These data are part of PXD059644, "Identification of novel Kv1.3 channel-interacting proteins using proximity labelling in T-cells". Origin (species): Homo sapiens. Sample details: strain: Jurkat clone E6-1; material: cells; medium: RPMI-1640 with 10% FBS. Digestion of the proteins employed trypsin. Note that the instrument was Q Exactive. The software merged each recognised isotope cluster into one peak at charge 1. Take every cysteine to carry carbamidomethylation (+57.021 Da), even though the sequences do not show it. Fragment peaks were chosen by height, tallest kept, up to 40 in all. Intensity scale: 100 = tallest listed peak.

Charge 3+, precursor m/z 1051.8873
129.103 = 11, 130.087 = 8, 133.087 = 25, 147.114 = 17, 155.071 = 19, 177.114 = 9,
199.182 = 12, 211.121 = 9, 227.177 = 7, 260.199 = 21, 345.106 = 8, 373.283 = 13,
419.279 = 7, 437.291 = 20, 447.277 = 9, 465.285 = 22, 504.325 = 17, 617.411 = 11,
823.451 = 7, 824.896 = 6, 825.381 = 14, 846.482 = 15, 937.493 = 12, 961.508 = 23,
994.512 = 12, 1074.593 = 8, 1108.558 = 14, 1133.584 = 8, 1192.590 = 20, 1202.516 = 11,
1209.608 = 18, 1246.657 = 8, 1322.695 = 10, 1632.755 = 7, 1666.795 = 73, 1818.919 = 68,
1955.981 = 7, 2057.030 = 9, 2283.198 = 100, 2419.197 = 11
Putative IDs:
  IITHPNFNGNTLDNDIMLIKLSSPATLNS - 90%
Chemical formula: C138H225N37O45S; Theoretical neutral mass: 3152.6176 Da; Intensity explained: 37%; Cleavages seen: 9 of 28; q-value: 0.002; Protein: Trypsin (P00761); Position in protein: 78-106; Taxon: Sus scrofa; Measured neutral mass: 3152.640 Da
Fragment ions:
- a_2, 199.182
- b_2, 227.177
- int. DND, 345.106
- a_4, 437.291
- b_4-18, 447.277
- b_4, 465.285
- b_7, 823.451
- b_15-18(2+), 824.896
- b_15-17(2+), 825.381
- b_8, 937.493
- b_9, 994.512
- b_10, 1108.558
- b_11-17, 1192.590
- b_11, 1209.608
- b_12, 1322.695
- b_15, 1666.795